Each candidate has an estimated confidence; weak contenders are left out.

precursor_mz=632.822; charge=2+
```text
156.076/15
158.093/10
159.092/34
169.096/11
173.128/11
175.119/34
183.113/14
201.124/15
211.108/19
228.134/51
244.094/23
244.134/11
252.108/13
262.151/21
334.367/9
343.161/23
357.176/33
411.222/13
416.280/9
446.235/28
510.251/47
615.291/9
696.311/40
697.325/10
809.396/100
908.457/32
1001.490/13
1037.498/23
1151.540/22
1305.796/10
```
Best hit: INEVLADFMGR
ID confidence: 99%
Modified residues: none | Explained intensity: 65% | Bond coverage: 7 of 10 | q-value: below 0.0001 | Measured neutral mass: 1263.629 Da | Order not shown by the fragments: A6-D7, F8-G10
What each peak is: y1-17 at 158.09, y1 at 175.12, b2-17 at 211.11, b2 at 228.13, internal NE at 244.09, internal NEV at 343.16, b3 at 357.18, y4 at 510.25, y6 at 696.31, y7 at 809.40, y8 at 908.46, y9 at 1037.50, y10 at 1151.54

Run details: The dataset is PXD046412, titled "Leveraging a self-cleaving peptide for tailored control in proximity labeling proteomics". Material from Homo sapiens was analysed. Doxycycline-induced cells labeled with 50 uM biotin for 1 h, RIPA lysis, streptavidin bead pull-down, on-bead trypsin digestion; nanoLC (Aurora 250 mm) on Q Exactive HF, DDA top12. Experimental condition: material: cells; extract: streptavidin pull-down of biotinylated proteins. The digesting enzyme was trypsin. Tandem mass spectra were obtained on Q Exactive HF. The peak lists were processed by MaxQuant, which moves fragments of known charge to their 1+ m/z.